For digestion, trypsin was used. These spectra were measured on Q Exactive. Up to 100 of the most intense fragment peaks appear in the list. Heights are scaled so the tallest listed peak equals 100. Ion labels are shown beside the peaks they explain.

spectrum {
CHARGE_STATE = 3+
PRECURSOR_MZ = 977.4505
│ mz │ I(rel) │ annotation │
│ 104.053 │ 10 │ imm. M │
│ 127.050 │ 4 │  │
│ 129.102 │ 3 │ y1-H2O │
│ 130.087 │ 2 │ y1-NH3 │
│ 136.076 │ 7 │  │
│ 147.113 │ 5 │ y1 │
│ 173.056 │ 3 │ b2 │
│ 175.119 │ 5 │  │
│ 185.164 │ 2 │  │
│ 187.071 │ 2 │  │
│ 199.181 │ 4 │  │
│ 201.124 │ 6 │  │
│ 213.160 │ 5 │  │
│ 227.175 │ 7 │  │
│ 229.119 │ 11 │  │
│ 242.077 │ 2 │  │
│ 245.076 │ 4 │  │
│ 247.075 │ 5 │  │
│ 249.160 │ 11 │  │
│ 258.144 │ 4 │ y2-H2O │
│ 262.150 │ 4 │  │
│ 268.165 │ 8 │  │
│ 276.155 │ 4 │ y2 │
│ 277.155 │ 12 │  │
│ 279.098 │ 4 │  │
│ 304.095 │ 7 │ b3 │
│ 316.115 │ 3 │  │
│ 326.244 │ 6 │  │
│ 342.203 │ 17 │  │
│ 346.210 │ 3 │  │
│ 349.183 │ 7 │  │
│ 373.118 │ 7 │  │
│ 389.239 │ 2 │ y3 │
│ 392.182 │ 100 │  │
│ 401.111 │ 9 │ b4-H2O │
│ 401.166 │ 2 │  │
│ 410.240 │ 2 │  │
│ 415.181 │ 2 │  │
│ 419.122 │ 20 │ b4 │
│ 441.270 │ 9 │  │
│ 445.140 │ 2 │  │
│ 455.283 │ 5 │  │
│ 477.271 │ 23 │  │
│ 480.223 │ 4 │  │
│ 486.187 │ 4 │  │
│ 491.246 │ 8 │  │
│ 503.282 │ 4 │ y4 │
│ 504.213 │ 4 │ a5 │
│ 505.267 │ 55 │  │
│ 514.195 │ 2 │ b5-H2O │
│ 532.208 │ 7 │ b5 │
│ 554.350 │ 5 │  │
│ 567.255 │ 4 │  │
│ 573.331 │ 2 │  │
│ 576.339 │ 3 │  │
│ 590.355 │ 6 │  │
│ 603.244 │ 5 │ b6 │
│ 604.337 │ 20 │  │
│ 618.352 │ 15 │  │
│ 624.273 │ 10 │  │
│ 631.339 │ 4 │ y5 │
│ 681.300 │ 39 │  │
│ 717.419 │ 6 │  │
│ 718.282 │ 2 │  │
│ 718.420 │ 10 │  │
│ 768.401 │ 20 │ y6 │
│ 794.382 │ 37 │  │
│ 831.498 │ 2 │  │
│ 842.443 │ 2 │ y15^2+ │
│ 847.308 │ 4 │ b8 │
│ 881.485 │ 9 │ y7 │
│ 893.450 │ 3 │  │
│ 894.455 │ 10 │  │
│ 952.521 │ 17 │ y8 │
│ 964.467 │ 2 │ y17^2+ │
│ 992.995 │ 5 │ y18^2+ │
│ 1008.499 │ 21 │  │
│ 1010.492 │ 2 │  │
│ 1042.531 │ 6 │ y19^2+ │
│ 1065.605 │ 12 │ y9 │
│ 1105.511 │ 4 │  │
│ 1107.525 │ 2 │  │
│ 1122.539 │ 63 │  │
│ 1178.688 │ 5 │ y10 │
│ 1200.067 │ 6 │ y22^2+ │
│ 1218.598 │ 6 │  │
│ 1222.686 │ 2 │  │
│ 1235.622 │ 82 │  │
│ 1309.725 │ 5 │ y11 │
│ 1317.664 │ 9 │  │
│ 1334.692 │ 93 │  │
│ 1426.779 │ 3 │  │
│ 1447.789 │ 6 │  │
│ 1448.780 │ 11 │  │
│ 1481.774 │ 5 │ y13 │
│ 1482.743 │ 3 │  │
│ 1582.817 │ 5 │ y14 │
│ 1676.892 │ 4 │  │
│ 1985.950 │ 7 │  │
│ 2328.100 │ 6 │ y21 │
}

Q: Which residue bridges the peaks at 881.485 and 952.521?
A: Measured gap 71.036 versus residue mass 71.037: a match to alanine (A).

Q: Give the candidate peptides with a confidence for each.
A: N(+0.98)GMDLADEVGDETTGDMLLAIHQNIEK
Posterior probability: 0.98

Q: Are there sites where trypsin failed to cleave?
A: The peptide contains none.